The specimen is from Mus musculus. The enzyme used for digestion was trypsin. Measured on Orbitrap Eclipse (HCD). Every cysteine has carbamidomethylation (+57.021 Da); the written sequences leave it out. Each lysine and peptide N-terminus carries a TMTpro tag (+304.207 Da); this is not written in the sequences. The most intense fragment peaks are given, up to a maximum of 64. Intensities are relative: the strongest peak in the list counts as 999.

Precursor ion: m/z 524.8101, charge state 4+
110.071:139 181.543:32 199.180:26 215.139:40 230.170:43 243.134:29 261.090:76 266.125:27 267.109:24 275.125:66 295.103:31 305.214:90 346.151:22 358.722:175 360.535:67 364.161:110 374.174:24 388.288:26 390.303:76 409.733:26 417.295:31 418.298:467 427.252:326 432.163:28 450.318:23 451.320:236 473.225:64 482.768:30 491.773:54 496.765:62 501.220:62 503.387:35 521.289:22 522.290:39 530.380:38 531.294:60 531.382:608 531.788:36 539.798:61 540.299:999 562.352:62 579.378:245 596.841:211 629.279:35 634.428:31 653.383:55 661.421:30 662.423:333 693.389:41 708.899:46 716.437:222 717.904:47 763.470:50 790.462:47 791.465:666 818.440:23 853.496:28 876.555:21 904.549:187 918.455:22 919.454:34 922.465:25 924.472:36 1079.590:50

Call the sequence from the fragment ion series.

The precursor ion (m/z 524.8101, charge 4+) has a neutral mass of 2095.211 Da.

y series from the C-terminal end, starting value H2O + H+ (19.018):
y1 451.320: +432.302 = K(+304.21)
y2 579.378: +128.058 = Q
y3 716.437: +137.059 = H
y4 853.496: +137.059 = H
y6 1079.590: +226.094 = possibly E + P
Remaining mass between the last y ion and MH+: 1016.63 = a gap (residues unknown)

We read the b series from the N-terminus, starting from a proton (1.007):
b1 418.298: +417.291 = L/I with the terminal +304.21
b2 531.382: +113.084 = L/I
b3 662.423: +131.041 = M
b4 791.465: +129.042 = E
b5 904.549: +113.084 = L/I

From b 904.549, y 1079.590 and the neutral mass: 113.09 = L/I

So far the sequence reads LLMELL(226.094 Da)HHQK, with masses in place of the unread parts. L is written for L/I.

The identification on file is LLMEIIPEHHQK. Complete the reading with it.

226.094 Da is PE, whose residues add up to 226.095.
Peptide mass: 2095.211 Da (calculated).

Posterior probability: 0.99
Peak assignments: immonium H = 110.07, internal-EI-CO = 215.14, internal-EI = 243.13, internal-ME = 261.09, internal-HQ = 266.13, internal-EH = 267.11, internal-HH = 275.13, intact tag = 305.21, internal-PEH-H2O = 346.15, y3^2 = 358.72, y6^3 = 360.54, internal-PEH = 364.16, internal-LME = 374.17, a1 = 390.30, b1 = 418.30, y4^2 = 427.25, y1 = 451.32, y5-H2O^2 = 482.77, y5^2 = 491.77, internal-PEHH = 501.22, a2 = 503.39, y6-H2O^2 = 531.29, b2 = 531.38, y6-NH3^2 = 531.79, y6^2 = 540.30, y2-NH3 = 562.35, y2 = 579.38, y7^2 = 596.84, internal-PEHHQ = 629.28, a3 = 634.43, y8^2 = 653.38, b3 = 662.42, y9-H2O^2 = 708.90, y3 = 716.44, y9^2 = 717.90, a4 = 763.47, b4 = 791.47, y4 = 853.50, a5 = 876.56, b5 = 904.55, y6 = 1079.59